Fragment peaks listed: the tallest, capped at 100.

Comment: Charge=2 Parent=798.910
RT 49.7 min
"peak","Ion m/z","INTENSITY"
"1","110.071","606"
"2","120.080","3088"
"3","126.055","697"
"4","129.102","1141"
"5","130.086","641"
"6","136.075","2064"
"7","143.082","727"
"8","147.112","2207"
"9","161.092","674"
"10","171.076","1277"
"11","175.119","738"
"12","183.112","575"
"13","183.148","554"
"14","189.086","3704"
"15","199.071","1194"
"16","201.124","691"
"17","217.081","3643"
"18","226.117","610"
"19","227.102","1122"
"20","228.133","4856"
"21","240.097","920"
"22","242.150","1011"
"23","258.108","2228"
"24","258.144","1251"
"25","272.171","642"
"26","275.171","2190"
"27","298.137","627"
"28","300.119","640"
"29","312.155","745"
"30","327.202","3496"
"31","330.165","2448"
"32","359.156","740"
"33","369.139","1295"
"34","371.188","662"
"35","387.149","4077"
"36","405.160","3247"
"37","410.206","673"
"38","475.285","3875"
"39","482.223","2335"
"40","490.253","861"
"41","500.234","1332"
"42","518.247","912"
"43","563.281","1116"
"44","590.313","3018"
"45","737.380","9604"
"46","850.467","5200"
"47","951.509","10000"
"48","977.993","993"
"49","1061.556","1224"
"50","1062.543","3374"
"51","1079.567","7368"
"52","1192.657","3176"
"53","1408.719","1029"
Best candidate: STSELQTIFDSIQK
Confidence: high
Other contenders: none
Elemental formula: C69H113N17O26
Theoretical neutral mass: 1595.8043 Da
Explained intensity: 78%
Bonds covered: 10 of 13
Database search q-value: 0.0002
Assigned peaks: 147.112 is y1, 275.171 is y2, 475.285 is y4, 590.313 is y5, 737.380 is y6, 850.467 is y7, 951.509 is y8, 1079.567 is y9, 1192.657 is y10, 1408.719 is y12, 189.086 is b2, 405.160 is b4, 518.247 is b5, 129.102 is y1-H2O, 130.086 is y1-NH3, 258.144 is y2-NH3, 1061.556 is y9-H2O, 1062.543 is y9-NH3, 171.076 is b2-H2O, 258.108 is b3-H2O, 387.149 is b4-H2O, 500.234 is b5-H2O, 161.092 is a2, 490.253 is a5, 183.112 is internal-SI-H2O, 199.071 is internal-SE-H2O, 201.124 is internal-SI, 217.081 is internal-SE, 242.150 is internal-LQ, 312.155 is internal-SEL-H2O, 330.165 is internal-SEL, 371.188 is internal-ELQ, 120.080 is Imm-F

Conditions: Salivary glands of four mature females per species dissected, sonicated in extraction buffer, centrifuged; reduced, alkylated, 2D Clean-Up Kit, in-solution trypsin digestion; nanoLC-ESI Q Exactive Plus, positive mode. Experimental condition: material: salivary glands (mature females); extract: soluble protein, trypsin digest. The digest was prepared with trypsin. Source instrument: Q Exactive Plus.